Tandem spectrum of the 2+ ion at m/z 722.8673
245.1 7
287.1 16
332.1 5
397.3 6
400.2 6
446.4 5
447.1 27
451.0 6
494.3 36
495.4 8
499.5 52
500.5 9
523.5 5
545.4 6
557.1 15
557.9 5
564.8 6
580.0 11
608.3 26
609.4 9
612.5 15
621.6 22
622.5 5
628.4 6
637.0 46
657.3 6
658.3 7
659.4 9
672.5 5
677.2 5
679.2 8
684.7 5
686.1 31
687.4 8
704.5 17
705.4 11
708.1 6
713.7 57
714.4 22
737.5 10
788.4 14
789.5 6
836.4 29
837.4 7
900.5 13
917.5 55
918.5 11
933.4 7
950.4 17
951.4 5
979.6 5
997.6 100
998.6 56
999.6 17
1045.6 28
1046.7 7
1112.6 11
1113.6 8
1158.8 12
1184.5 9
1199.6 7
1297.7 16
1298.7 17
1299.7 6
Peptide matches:
* (cam)-DNLKEENVEAVK	65%
* D(cam)NLKEENVEAVK	25%
These differ only in where the modification sits.
Protein match: Formate--tetrahydrofolate ligase (fhs, A6QHR5)
Protein positions: 343-354
Measured neutral mass: 1443.720 Da
Ion assignments under the best match:
* 713.7 = precursor-H2O++
* 917.5 = y8
* 637.0 = y11++
* 1045.6 = y9
* 1298.7 = b11
* 999.6 = b8
* 287.1 = b2
* 788.4 = y7
* 900.5 = b7
* 1158.8 = y10
* 918.5 = y8 isotope
* 580.0 = y10++
* 659.4 = y6
* 1046.7 = y9 isotope
* 1199.6 = b10
* 1299.7 = b11 isotope
* 789.5 = y7 isotope
* 545.4 = y5
* 657.3 = b5
* 400.2 = b3
* 446.4 = y4
* 523.5 = y9++

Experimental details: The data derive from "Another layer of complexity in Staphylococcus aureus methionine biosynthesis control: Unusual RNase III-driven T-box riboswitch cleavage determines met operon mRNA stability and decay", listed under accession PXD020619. The sample was taken from Staphylococcus aureus subsp. aureus str. Newman. Sample conditions: strain: Newman; material: cells; medium: chemically defined medium without methionine; treatment: methionine addition after methionine deprivation; dose: 10 mM methionine; time: 60 min after methionine addition; method: Orbitrap Elite, label-free. Enzyme used for proteolysis: trypsin. Fragmentation was carried out by CID. MS2 resolution: low (0.5 m/z tolerance).